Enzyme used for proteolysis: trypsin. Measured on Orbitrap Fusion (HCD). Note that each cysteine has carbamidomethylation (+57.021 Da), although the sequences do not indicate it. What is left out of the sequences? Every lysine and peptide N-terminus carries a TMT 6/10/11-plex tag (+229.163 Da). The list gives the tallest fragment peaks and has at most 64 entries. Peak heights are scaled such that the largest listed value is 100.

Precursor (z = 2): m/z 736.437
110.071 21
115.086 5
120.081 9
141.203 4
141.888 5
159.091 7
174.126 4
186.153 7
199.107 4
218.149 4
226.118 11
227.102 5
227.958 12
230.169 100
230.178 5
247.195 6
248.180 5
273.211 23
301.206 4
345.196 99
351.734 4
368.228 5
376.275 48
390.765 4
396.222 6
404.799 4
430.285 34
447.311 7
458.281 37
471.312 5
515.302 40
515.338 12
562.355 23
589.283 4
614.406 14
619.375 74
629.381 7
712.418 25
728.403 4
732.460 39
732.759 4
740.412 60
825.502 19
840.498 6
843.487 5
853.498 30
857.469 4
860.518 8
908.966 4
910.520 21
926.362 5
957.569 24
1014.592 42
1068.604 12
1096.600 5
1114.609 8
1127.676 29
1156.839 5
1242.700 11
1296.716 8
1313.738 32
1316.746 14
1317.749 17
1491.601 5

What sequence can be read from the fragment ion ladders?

The 2+ precursor at m/z 736.437 corresponds to a neutral mass of 1470.859 Da.

Start at 19.018 (water plus a proton) and follow the y series from the C-terminus:
y1 376.275: +357.257 = K(+229.16)
y2 562.355: +186.080 = W
y3 619.375: +57.020 = G
y4 732.460: +113.085 = L/I
y5 860.518: +128.058 = Q
y6 957.569: +97.051 = P
y7 1014.592: +57.023 = G
y8 1127.676: +113.084 = L/I
Last y -> MH+ (whole peptide): 344.19 = D with the terminal +229.16

With a proton (1.007) as the starting point, the b ladder from the N-terminus reads:
b1 345.196: +344.189 = D with the terminal +229.16
b2 458.281: +113.085 = L/I
b3 515.302: +57.021 = G
b5 740.412: +225.110 = a gap (could be P + Q, in either order)
b6 853.498: +113.086 = L/I
b7 910.520: +57.022 = G
b8 1096.600: +186.080 = W
Spacing between the final b ion and MH+ minus water: 357.26 = K(+229.16)

The peptide that matches is DLGPQIGWK, with a calculated mass of 1470.860 Da. Note that the steps do not separate L from I.

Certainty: 0.99
Identified fragments: 159.091 (W immonium); 226.118 (internal PQ); 230.169 (cleaved tag); 345.196 (b1); 376.275 (y1); 396.222 (internal LGPQ); 430.285 (a2); 458.281 (b2); 515.302 (b3); 562.355 (y2); 619.375 (y3); 712.418 (a5); 732.460 (y4); 740.412 (b5); 825.502 (a6); 843.487 (y5-NH3); 853.498 (b6); 860.518 (y5); 910.520 (b7); 957.569 (y6); 1014.592 (y7); 1068.604 (a8); 1096.600 (b8); 1127.676 (y8)